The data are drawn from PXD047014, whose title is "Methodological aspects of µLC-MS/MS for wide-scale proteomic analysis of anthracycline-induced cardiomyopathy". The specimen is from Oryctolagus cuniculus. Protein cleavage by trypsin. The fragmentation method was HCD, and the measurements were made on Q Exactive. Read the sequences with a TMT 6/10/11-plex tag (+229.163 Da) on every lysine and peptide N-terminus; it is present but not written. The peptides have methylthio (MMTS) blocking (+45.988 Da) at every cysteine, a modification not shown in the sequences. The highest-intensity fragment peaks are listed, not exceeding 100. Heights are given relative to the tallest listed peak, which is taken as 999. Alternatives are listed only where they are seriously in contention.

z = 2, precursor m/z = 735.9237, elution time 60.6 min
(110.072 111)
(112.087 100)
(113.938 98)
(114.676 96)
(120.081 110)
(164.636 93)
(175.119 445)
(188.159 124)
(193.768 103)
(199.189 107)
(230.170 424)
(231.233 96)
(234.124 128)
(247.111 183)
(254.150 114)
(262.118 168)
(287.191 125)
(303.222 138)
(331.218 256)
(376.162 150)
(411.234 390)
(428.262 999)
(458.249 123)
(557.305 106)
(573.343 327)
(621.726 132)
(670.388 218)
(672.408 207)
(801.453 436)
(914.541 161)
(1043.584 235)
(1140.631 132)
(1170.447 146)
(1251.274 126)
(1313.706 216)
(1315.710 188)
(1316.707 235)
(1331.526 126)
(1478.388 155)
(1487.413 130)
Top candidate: TLEVEIEPGVR (prob. 0.99)
Modified residues: only the fixed ones; Calculated mass: 1469.8292 Da; Share of listed intensity explained: 59%; Cleavages seen: 8 of 10; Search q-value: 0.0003; Source protein: DnaJ homolog subfamily B member 11 (DNAJB11, G1SGQ0); Location: 207-217; Taxon: Oryctolagus cuniculus; Order not fixed by the main ion series: L2-E3, G9-V10
Fragment matches: 175.119 y1+ +R; 428.262 y4+ +PGV; 557.305 y5+ +E; 670.388 y6+ +I; 331.218 b1+ +T; 573.343 b3+ +LE; 672.408 b4+ +V; 801.453 b5+ +E; 914.541 b6+ +I; 1043.584 b7+ +E; 1140.631 b8+ +P; 411.234 y4-NH3+; 303.222 a1+; 254.150 internal-PGV; 112.087 immonium R-NH3; 230.170 tag ion